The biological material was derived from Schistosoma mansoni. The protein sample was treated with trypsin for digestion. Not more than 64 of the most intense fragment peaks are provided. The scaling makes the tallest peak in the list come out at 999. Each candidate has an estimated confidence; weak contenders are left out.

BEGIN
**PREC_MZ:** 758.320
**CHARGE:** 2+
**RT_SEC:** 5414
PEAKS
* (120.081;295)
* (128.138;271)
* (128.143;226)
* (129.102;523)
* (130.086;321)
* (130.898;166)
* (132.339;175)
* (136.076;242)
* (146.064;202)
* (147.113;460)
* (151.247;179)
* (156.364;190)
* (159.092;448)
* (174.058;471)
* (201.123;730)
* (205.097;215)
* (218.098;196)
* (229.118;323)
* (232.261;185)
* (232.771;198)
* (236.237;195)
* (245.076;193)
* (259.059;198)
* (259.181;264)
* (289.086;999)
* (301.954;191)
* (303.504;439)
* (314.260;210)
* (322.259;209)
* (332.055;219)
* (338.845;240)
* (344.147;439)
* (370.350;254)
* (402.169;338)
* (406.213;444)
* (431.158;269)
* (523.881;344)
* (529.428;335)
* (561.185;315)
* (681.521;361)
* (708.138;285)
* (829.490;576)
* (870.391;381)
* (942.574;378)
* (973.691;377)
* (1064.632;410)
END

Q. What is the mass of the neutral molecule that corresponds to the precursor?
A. Neutral mass = 2 × (m/z − 1.00728) = 1514.625 Da.

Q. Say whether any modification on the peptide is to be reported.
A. Yes. Mods: acetylation on the N-terminus and carbamidomethylation on C9.

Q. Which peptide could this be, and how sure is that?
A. (ac)-MDLDEWMFC(cam)VK
Confidence: confident, 99%

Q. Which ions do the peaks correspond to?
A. 120.081 = imm(F), 129.102 = y1-H2O+, 130.086 = y1-NH3+, 146.064 = a1+, 147.113 = y1+, 159.092 = imm(W), 174.058 = b1+, 289.086 = b2+, 344.147 = int. DLD, 402.169 = b3+, 406.213 = y3+, 431.158 = int. DEW, 870.391 = y6+

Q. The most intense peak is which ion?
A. Ion: b2+. m/z: 289.086. Corresponds to the first 2 residues (MD), charge 1+.

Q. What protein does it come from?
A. Serine/threonine-protein phosphatase (G4VCC1), residues 1 to 11.